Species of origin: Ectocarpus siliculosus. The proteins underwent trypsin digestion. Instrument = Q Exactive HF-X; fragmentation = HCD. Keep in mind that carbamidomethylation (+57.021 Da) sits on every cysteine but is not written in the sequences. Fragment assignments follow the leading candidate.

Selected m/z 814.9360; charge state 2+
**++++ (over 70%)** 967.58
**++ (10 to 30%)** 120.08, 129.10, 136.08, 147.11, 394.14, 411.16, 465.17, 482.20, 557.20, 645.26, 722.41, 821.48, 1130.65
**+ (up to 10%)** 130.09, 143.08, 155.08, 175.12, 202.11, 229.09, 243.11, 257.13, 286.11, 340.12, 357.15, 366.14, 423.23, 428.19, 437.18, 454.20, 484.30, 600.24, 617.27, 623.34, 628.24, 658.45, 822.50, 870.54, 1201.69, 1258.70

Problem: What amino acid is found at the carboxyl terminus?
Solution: K, lysine.

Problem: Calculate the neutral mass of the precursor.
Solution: Evaluating 2 × (m/z − 1.00728) gives 1627.857 Da.

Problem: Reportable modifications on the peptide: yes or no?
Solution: Nope.

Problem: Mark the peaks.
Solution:
y(1)-H2O: 129.10
y(1)-NH3: 130.09
immonium Y: 136.08
b(2): 143.08
y(1): 147.11
int NN: 229.09
int NGA: 243.11
b(3): 257.13
int NNG: 286.11
int ANNG: 357.15
b(5)-NH3: 411.16
int PPDL: 423.23
b(5): 428.19
b(6)-NH3: 482.20
y(9)^2: 484.30
int PPDLSL: 623.34
b(7)-NH3: 645.26
y(6): 658.45
y(8): 870.54
y(9): 967.58
y(10): 1130.65
y(11): 1201.69
y(12): 1258.70

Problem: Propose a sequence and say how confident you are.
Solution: AANNGAYPPDLSLVVK, very high, 99%

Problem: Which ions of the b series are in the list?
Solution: b2, b3 and b5.

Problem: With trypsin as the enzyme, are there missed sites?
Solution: The peptide contains none.